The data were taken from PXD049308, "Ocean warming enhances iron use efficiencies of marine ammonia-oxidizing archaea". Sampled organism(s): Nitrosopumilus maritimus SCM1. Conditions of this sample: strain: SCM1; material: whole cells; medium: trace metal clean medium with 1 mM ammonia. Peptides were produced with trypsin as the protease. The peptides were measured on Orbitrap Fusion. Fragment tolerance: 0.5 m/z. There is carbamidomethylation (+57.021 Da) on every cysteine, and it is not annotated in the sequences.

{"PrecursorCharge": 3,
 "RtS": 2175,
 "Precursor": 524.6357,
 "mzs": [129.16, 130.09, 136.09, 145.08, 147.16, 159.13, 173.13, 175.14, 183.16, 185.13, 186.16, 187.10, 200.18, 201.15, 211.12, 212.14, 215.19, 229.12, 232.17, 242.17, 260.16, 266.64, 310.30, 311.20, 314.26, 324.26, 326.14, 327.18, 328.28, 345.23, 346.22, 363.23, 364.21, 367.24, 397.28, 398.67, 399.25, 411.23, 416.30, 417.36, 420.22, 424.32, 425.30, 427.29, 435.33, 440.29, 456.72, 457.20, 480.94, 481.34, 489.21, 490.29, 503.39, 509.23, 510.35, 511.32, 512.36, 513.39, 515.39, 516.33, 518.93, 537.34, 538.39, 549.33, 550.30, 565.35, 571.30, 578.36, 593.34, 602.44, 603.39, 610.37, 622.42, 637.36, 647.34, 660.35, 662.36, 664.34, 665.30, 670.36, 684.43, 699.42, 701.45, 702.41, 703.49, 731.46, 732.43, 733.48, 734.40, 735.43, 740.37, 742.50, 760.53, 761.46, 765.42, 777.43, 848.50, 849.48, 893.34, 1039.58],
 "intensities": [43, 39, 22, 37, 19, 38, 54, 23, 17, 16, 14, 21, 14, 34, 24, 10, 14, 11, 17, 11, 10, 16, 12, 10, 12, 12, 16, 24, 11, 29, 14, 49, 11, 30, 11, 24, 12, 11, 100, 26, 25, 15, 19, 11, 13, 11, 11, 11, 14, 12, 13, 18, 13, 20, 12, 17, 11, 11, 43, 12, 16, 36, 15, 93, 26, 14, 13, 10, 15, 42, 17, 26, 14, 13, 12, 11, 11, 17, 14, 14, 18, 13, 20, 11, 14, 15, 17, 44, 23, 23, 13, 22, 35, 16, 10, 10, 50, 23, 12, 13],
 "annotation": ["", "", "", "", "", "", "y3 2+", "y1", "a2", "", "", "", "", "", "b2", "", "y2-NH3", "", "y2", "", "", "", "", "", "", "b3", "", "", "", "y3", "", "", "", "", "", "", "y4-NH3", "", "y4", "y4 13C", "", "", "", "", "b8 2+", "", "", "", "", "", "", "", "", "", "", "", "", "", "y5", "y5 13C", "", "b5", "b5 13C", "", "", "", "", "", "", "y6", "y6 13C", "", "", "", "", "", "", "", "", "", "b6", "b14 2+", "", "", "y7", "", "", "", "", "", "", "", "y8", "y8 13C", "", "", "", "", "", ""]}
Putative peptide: IPLVNFQGTSVALGR
Probability: 99%
Modifications: none
Molecular formula: C71H118N20O20
Precursor mass error: +1.4 ppm
Matched intensity: 29%
Bonds covered: 12 of 14
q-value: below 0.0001
Measured neutral mass: 1570.885 Da